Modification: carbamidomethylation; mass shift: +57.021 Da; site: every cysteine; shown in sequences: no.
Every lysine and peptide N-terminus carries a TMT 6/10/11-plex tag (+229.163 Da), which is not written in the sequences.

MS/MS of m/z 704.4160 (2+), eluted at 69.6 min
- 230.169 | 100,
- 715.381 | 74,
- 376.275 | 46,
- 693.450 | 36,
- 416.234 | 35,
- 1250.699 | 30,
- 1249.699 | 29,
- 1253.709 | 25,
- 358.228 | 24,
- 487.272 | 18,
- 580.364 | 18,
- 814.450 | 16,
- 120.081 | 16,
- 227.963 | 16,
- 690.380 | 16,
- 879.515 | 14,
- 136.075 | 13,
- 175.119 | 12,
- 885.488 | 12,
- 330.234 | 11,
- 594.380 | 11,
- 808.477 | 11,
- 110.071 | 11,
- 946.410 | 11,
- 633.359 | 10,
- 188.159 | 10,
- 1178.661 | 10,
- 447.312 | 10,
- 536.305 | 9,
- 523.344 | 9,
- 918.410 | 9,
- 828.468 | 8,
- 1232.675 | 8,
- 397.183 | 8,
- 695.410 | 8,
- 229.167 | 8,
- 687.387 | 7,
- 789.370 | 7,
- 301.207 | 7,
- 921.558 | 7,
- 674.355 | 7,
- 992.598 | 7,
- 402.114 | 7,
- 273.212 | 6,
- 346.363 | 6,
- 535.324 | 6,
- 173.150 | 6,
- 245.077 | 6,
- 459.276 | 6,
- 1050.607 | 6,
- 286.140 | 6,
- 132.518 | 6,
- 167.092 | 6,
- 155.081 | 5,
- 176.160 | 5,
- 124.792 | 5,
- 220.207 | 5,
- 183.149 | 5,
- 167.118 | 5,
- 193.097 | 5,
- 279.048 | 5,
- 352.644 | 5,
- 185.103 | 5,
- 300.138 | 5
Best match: QELDLGFK
Confidence: high
Not ruled out: none
Molecular formula: C59[13C]8H108N12[15N]2O18
Bonds covered: 7 of 7
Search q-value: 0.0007
Neutral mass: 1406.817 Da
Peaks accounted for:
230.169 tag ion
715.381 b4
376.275 y1
693.450 y4
358.228 b1
487.272 b2
580.364 y3
120.081 Imm-F
885.488 b6
330.234 a1
808.477 y5
523.344 y2
828.468 b5
695.410 prec-H2O^2
687.387 a4
921.558 y6
459.276 a2
1050.607 y7
286.140 int(DLG)

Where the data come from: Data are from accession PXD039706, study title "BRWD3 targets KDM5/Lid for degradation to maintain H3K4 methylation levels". In terms of species, the sample is from Drosophila melanogaster. Conditions of this sample: material: embryos; time: 18-24 h after egg laying; extract: anti-HA immunoprecipitation; mixed conditions: BRWD3-HA IP and Oregon-R control IP, 3 replicates each. The proteins had been digested by trypsin. Instrument used: Orbitrap Fusion. Fragmentation used: HCD.